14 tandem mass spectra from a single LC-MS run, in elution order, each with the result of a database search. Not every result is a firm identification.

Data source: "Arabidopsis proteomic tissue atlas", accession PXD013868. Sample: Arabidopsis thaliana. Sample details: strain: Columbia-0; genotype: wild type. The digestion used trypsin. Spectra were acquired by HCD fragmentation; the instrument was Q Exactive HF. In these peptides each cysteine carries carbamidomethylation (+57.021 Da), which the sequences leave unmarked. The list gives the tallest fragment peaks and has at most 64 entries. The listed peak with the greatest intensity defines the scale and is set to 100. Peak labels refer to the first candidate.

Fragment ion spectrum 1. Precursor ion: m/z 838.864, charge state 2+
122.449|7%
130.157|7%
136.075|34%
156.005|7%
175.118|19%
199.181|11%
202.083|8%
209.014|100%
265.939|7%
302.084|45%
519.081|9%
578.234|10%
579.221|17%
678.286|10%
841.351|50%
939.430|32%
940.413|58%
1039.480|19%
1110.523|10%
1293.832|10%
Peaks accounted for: no ion series assigned
Call: no confident match
Observed mass: 1675.713 Da

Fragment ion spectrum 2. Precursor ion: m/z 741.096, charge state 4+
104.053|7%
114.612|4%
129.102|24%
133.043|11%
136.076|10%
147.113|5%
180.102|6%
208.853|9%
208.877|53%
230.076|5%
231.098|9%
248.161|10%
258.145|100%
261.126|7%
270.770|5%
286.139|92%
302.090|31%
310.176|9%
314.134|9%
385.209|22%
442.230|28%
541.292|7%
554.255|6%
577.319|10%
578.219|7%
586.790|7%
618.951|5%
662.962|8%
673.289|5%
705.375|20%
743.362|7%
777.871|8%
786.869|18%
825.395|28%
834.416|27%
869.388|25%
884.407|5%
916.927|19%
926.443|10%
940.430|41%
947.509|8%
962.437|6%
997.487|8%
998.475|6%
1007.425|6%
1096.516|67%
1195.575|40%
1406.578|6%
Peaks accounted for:
834.416 → y(7)
129.102 → y(1)-H2O
705.375 → y(6)
133.043 → imm C(cam)
577.319 → y(5)
248.161 → y(2)
947.509 → y(8)
1007.425 → b(18)^2
673.289 → b(6)
147.113 → y(1)
230.076 → b(2)
Call: DNAEKDSHDAERDLLGSCLEQSELTK selected as M+1
P(correct): 90%
Theoretical neutral mass: 2959.3465 Da; Bond coverage: 8 of 25; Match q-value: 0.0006; Observed mass: 2960.355 Da (M+1 peak)

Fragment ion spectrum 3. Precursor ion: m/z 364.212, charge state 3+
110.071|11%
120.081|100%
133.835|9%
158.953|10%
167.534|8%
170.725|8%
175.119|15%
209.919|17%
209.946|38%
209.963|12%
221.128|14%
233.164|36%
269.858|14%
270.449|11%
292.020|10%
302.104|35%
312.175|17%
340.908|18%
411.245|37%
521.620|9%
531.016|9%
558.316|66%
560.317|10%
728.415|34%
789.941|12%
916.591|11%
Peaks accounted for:
120.081 → imm F
558.316 → y(4)
411.245 → y(3)
233.164 → a(2)
728.415 → y(6)
312.175 → y(2)
175.119 → y(1)
110.071 → imm H
Call: IFTGLFVHR selected as M+1
P(correct): 99%
Theoretical neutral mass: 1088.6131 Da; Bond coverage: 5 of 8; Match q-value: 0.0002; Observed mass: 1089.614 Da (M+1 peak)

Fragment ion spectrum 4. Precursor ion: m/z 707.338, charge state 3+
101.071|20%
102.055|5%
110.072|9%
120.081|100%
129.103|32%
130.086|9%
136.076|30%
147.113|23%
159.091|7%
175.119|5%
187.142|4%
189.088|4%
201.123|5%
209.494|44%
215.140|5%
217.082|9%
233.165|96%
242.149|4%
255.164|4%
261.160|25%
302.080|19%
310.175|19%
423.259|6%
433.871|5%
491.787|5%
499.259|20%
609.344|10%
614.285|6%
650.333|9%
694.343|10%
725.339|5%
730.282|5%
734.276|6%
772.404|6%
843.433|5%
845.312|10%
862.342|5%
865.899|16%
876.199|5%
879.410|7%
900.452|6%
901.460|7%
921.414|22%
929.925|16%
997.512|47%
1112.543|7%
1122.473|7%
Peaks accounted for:
120.081 → imm F
233.165 → a(2)
997.512 → y(8)
129.103 → y(1)-H2O
136.076 → imm Y
261.160 → b(2)
147.113 → y(1)
921.414 → y(15)-NH3^2
499.259 → y(8)^2
101.071 → imm Q
310.175 → y(2)
865.899 → y(14)^2
929.925 → y(15)^2
609.344 → y(4)
130.086 → y(1)-NH3
1122.473 → b(9)
901.460 → y(7) 13C
159.091 → imm W
1112.543 → y(9)
900.452 → y(7)
772.404 → y(5)
423.259 → y(3)
102.055 → imm E
843.433 → y(6)
242.149 → internal LQ
Call: FLQSNCKEDPGAYWLYK selected as M+1
P(correct): 99%
Theoretical neutral mass: 2117.9881 Da; Bond coverage: 11 of 16; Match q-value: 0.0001; Observed mass: 2118.992 Da (M+1 peak)

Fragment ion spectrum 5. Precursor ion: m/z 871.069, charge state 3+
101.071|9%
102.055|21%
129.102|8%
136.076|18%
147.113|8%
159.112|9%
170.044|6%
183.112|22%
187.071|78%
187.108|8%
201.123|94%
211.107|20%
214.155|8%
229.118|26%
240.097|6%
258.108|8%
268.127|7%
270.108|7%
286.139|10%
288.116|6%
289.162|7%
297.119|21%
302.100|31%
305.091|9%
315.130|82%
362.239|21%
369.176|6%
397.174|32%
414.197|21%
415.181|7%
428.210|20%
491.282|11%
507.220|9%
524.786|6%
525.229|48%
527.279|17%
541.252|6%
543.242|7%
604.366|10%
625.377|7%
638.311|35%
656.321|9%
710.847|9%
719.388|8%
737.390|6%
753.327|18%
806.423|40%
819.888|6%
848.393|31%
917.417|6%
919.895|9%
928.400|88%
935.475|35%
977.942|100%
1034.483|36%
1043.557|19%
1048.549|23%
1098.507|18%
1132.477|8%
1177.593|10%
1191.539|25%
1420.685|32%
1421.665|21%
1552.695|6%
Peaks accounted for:
977.942 → y(18)^2
201.123 → a(2)
928.400 → y(17)^2
315.130 → internal GEQ
187.071 → internal GE
525.229 → b(5)-H2O
806.423 → y(7)
1034.483 → y(19)^2
638.311 → b(6)-H2O
935.475 → y(8)
397.174 → b(4)-H2O
1420.685 → y(13)
848.393 → y(16)^2
229.118 → b(2)
1191.539 → y(22)^2
1048.549 → y(9)
297.119 → internal GEQ-H2O
362.239 → y(3)
102.055 → a(1)
414.197 → internal VGEQ
211.107 → b(2)-H2O
428.210 → internal GEQI
1098.507 → y(20)^2
491.282 → y(4)
604.366 → y(5)
286.139 → b(3)
1177.593 → y(10)
656.321 → b(6)
101.071 → imm Q
305.091 → internal CGS
919.895 → y(17)-NH3^2
710.847 → y(13)^2
129.102 → y(1)-H2O
719.388 → y(6)
147.113 → y(1)
258.108 → internal EQ
415.181 → b(4)
268.127 → b(3)-H2O
543.242 → b(5)
737.390 → b(7)-H2O
819.888 → y(15)^2
524.786 → y(9)^2
240.097 → internal EQ-H2O
Call: EVGEQIVCGSMGGEEIESDLESKK selected as M+1
P(correct): 99%
Theoretical neutral mass: 2609.1837 Da; Bond coverage: 18 of 23; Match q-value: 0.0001; Observed mass: 2610.185 Da (M+1 peak)

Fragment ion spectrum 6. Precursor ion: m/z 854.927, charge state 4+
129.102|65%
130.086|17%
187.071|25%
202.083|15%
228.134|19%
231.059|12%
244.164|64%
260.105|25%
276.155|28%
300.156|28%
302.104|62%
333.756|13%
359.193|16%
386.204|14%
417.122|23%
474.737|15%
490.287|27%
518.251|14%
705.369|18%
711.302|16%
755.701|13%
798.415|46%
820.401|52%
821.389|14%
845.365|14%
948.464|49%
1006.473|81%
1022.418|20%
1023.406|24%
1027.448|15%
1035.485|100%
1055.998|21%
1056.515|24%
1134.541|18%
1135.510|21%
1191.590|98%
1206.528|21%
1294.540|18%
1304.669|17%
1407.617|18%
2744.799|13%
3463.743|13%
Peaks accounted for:
1035.485 → y(9)
1191.590 → y(11)
1006.473 → b(19)^2
129.102 → y(1)-H2O
820.401 → y(7)
948.464 → y(8)
798.415 → b(15)^2
276.155 → y(2)
300.156 → internal IAD
490.287 → y(4)
187.071 → internal EG
417.122 → internal ADDD
1055.998 → b(20)^2
705.369 → y(6)
1304.669 → y(12)
130.086 → y(1)-NH3
474.737 → y(8)^2
518.251 → y(9)^2
231.059 → internal DD
Call: DLKEGENVKVDAPSIADDDVLGVSQDSQTLEK selected as M+2
P(correct): 90%
Theoretical neutral mass: 3413.6686 Da; Bond coverage: 10 of 31; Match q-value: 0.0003; Observed mass: 3415.679 Da (M+2 peak)

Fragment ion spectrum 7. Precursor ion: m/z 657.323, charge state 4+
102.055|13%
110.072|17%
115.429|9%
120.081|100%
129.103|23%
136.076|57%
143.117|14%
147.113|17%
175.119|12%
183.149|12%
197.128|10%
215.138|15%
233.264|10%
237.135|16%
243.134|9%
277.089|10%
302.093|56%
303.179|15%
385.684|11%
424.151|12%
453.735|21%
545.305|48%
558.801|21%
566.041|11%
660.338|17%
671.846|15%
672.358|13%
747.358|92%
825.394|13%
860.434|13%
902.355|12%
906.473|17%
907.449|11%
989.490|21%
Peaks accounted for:
120.081 → imm F
747.358 → y(7)
545.305 → y(5)
558.801 → b(10)^2
453.735 → b(8)^2
989.490 → y(9)
906.473 → b(8)
110.072 → imm H
660.338 → y(6)
237.135 → b(2)
303.179 → y(3)
671.846 → b(12)^2
215.138 → internal EI-CO
102.055 → imm E
860.434 → y(8)
175.119 → y(1)
424.151 → internal EFM(+15.99)
243.134 → internal EI
Call: VHFSQHGIPLPEFM(+15.99)EISDIEGAR selected as M+1
P(correct): 99%
Theoretical neutral mass: 2624.2693 Da; Bond coverage: 11 of 22; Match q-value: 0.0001; Observed mass: 2625.263 Da (M+1 peak)

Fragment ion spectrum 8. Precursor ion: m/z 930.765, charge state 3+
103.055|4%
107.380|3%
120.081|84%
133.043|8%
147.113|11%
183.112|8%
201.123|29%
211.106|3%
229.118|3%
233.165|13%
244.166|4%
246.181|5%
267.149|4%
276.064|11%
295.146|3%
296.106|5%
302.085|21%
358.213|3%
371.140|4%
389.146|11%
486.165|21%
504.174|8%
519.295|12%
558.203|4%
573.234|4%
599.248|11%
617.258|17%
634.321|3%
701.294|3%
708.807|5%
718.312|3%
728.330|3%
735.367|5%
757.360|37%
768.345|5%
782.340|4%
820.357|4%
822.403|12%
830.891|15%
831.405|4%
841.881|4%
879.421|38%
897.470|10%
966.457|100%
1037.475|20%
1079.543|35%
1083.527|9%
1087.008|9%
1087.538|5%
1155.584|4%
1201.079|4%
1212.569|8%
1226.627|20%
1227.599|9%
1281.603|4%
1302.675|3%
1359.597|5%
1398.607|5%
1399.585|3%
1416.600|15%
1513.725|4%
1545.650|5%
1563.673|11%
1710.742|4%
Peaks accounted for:
966.457 → y(9)
120.081 → imm F
879.421 → y(8)
1079.543 → y(10)
201.123 → a(2)
486.165 → b(4)-H2O
1037.475 → y(19)^2
617.258 → b(5)
1416.600 → b(13)
822.403 → y(7)
519.295 → y(4)
276.064 → internal CD
599.248 → b(5)-H2O
389.146 → b(3)
147.113 → y(1)
1563.673 → b(14)
1087.008 → y(20)^2
504.174 → b(4)
133.043 → imm C(cam)
1398.607 → b(13)-H2O
708.807 → b(13)^2
735.367 → y(6)
246.181 → y(2)
1545.650 → b(14)-H2O
1359.597 → b(12)
1710.742 → b(15)
782.340 → b(14)^2
371.140 → b(3)-H2O
1201.079 → y(22)^2
267.149 → internal FF-CO
1399.585 → b(13)-NH3
211.106 → b(2)-H2O
295.146 → internal FF
229.118 → b(2)
634.321 → y(5)
Call: EVCDLVGDREDAGFFISGSTDCLVK selected as M+1
P(correct): 99%
Theoretical neutral mass: 2788.2684 Da; Bond coverage: 17 of 24; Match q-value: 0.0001; Observed mass: 2789.273 Da (M+1 peak)

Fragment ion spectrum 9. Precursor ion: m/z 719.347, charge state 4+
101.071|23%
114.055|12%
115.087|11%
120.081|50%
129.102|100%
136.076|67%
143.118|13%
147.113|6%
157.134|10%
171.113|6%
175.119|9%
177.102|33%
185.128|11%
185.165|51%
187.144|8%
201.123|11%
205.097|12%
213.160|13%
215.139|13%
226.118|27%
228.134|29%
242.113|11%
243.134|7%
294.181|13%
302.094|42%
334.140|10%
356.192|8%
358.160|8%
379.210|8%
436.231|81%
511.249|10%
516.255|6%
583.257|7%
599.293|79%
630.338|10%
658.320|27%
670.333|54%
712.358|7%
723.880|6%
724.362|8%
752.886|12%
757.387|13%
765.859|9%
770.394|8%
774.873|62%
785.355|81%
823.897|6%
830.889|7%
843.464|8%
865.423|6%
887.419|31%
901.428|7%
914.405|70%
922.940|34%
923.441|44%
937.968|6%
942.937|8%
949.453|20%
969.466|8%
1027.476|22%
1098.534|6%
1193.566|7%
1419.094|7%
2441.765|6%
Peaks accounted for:
785.355 → y(7)
436.231 → y(4)
599.293 → y(5)
914.405 → y(8)
136.076 → imm Y
774.873 → b(13)^2
670.333 → y(6)
120.081 → imm F
923.441 → b(16)^2 13C
922.940 → b(16)^2
177.102 → internal GF-CO
887.419 → b(15)^2
226.118 → internal PQ
658.320 → b(11)-NH3^2
101.071 → imm Q
1027.476 → y(9)
143.118 → a(2)
215.139 → internal LE-CO
205.097 → internal GF
185.128 → internal AL
157.134 → internal AL-CO
175.119 → y(1)
765.859 → b(13)-H2O^2
358.160 → internal LED
379.210 → y(3)
243.134 → internal LE
1098.534 → y(10)
171.113 → b(2)
Call: GIKPFATM(+15.99)FHWDTPQALEDAYGGFR selected as M+3
P(correct): 75%
Could also be: GIKPFATMFHW(+15.99)DTPQALEDAYGGFR selected as M+3, probability 10%
Observed mass: 2873.359 Da (M+3 peak)

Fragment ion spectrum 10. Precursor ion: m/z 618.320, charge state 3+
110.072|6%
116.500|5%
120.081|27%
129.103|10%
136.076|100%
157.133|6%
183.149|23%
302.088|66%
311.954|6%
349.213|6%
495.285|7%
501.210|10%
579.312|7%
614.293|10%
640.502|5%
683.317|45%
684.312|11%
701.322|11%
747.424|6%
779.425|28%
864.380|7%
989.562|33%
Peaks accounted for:
136.076 → imm Y
683.317 → b(6)-H2O
989.562 → y(8)
779.425 → y(6)
120.081 → imm F
701.322 → b(6)
614.293 → b(5)
129.103 → y(1)-H2O
501.210 → b(4)
495.285 → y(8)^2
579.312 → y(4)
864.380 → b(7)
110.072 → imm H
Call: HSEFISYPISLW(+3.99)IEK
P(correct): 40%
Observed mass: 1851.938 Da

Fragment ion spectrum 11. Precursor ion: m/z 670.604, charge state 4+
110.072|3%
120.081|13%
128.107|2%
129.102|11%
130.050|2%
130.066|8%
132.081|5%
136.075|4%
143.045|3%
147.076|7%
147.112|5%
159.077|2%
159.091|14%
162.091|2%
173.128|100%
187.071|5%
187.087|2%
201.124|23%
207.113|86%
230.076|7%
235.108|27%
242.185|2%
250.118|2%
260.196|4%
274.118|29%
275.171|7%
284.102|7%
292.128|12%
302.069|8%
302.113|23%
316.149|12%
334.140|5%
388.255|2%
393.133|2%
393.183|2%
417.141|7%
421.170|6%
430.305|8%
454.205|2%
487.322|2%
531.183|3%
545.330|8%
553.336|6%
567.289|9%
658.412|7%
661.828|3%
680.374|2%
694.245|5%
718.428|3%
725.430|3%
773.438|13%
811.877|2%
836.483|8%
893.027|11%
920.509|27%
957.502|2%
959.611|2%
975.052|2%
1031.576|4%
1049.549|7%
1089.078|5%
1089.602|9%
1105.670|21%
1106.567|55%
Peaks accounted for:
173.128 → a(2)
201.124 → b(2)
1105.670 → y(10)
159.091 → imm W
316.149 → b(3)
893.027 → y(16)^2
836.483 → y(15)^2
417.141 → internal DWD
275.171 → y(2)
147.076 → y(1)
553.336 → y(10)^2
1089.078 → y(19)^2
136.075 → imm Y
1031.576 → y(18)^2
110.072 → imm H
531.183 → internal DWDN
725.430 → y(6)
130.050 → y(1)-NH3
454.205 → internal TNTH
388.255 → y(3)
487.322 → y(4)
Call: SIDWDNYITNTHIPGLITHVLKQ selected as M+1
P(correct): 99%
Theoretical neutral mass: 2677.3864 Da; Bond coverage: 12 of 22; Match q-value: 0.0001; Observed mass: 2678.387 Da (M+1 peak)

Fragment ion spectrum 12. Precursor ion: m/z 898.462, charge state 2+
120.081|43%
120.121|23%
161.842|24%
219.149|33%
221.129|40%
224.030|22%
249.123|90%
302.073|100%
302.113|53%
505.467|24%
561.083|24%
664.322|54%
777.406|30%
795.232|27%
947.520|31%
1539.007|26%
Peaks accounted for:
249.123 → b(2)
664.322 → y(6)
120.081 → imm F
221.129 → a(2)
947.520 → y(9)
777.406 → y(7)
Call: TFIDLEEGLLSVESSR selected as M+1
P(correct): 90%
Theoretical neutral mass: 1793.9047 Da; Bond coverage: 4 of 15; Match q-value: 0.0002; Observed mass: 1794.909 Da (M+1 peak)

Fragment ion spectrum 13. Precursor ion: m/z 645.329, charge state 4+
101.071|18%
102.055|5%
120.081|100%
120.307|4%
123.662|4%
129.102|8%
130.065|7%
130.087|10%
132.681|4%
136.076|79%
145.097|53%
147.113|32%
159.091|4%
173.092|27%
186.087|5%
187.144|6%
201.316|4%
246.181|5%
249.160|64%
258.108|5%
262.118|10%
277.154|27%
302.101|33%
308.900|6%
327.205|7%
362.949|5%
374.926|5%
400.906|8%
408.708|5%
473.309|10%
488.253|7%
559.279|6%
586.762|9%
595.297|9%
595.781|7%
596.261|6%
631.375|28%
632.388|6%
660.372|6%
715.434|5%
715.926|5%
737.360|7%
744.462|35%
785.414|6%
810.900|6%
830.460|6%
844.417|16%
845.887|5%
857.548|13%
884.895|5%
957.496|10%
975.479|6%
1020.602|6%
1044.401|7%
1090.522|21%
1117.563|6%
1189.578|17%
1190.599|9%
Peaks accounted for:
120.081 → imm F
145.097 → a(2)
147.113 → y(1)
173.092 → b(2)
1090.522 → y(8)
1189.578 → y(9)
844.417 → b(8)
130.087 → y(1)-NH3
957.496 → b(9)
595.297 → y(9)^2
129.102 → y(1)-H2O
488.253 → y(7)^2
737.360 → y(12)^2
810.900 → y(13)^2
975.479 → y(7)
660.372 → y(5)
102.055 → imm E
159.091 → imm W
Call: TASVDRDVLFNAVVDWEDEIRK selected as M+1
P(correct): 90%
Theoretical neutral mass: 2576.2871 Da; Bond coverage: 9 of 21; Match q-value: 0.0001; Observed mass: 2577.287 Da (M+1 peak)

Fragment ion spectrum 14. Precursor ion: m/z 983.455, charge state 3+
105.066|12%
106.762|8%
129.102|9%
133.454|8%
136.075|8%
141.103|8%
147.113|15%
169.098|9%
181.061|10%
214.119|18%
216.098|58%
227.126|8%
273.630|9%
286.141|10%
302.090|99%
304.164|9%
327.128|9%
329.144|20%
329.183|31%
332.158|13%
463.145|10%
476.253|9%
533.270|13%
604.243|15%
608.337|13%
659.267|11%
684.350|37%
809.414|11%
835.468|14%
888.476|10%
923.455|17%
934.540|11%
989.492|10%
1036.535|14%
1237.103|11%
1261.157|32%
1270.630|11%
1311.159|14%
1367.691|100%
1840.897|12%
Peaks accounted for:
1367.691 → y(12)
684.350 → y(12)^2
329.144 → internal ADAA
923.455 → y(8)
1036.535 → y(9)
332.158 → internal PAY
533.270 → y(5)
809.414 → y(7)
1270.630 → y(11)
659.267 → b(6)-H2O
463.145 → b(4)
136.075 → imm Y
Call: MSDETIGCSLADAASAPAYLNYLEAASR selected as M+1
P(correct): 90%
Theoretical neutral mass: 2946.3375 Da; Bond coverage: 7 of 27; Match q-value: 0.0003; Observed mass: 2947.343 Da (M+1 peak)